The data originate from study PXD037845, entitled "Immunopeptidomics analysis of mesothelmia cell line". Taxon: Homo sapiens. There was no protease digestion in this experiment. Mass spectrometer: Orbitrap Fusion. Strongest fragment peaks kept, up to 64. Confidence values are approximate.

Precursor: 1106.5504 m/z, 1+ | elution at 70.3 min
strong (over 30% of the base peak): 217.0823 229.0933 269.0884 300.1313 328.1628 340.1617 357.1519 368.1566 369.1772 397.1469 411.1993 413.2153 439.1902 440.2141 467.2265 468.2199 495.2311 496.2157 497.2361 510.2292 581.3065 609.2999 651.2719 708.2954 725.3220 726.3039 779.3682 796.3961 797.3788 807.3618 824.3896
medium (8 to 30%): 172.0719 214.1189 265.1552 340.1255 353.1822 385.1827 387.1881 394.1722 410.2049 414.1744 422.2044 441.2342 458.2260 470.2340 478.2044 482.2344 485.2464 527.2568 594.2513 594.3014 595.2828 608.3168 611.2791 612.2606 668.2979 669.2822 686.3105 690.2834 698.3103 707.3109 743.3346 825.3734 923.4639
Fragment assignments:
m/z 265.1552: y2+ +VF
m/z 217.0823: b2+ +SE
m/z 387.1881: b4+ +LG
m/z 458.2260: b5+ +A
m/z 686.3105: b8+ +GNG
m/z 743.3346: b9+ +G
m/z 497.2361: b6-H2O+
m/z 611.2791: b7-H2O+
m/z 612.2606: b7-NH3+
m/z 668.2979: b8-H2O+
m/z 669.2822: b8-NH3+
m/z 725.3220: b9-H2O+
m/z 726.3039: b9-NH3+
m/z 824.3896: b10-H2O+
m/z 825.3734: b10-NH3+
m/z 923.4639: b11-H2O+
m/z 214.1189: internal-GGV
m/z 229.0933: internal-GNG
m/z 300.1313: internal-GAGN
m/z 328.1628: internal-NGGV
Best hit: SELGAGNGGVVF (prob. 0.99)
PTMs: none
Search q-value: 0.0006
Protein match: Dual specificity mitogen-activated protein kinase kinase 1 (MAP2K1, Q02750)
Species: Homo sapiens
Order taken from the database: S1-E2, L3-G4, G6-G8, V11-F12